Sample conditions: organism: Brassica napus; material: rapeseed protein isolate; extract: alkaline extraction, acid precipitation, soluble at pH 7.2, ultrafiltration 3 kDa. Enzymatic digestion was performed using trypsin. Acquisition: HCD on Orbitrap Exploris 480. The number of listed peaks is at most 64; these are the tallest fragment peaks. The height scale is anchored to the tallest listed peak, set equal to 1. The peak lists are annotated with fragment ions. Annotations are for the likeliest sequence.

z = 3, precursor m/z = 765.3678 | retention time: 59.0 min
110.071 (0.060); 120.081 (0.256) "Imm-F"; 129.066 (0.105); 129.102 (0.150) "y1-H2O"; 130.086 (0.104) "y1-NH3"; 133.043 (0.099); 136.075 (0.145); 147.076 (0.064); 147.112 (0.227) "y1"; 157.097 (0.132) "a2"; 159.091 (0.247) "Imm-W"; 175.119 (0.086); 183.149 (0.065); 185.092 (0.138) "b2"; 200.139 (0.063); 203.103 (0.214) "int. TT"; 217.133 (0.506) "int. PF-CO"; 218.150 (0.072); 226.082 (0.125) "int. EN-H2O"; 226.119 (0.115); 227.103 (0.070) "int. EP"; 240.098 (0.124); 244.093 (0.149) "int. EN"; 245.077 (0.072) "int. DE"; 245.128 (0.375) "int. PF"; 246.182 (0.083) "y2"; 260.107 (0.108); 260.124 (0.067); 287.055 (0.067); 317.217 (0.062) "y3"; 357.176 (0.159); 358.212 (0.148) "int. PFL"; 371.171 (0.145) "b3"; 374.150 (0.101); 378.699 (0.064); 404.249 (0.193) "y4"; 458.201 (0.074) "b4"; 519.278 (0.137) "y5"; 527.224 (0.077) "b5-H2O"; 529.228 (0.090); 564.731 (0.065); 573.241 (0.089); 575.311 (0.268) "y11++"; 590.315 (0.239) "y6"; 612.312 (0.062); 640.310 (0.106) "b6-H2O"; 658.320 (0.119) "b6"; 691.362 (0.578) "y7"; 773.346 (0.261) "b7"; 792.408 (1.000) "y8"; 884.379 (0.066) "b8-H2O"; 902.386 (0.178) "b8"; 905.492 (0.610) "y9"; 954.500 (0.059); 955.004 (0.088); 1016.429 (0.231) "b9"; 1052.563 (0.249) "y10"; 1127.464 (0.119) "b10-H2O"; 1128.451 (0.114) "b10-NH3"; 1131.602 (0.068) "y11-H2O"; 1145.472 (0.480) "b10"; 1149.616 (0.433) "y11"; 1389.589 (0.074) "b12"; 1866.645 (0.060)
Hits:
- SPWSSLDENEPFLTTADSAVK | 99%
Chemical formula: C101H152N24O37; Precursor error: +2.9 ppm; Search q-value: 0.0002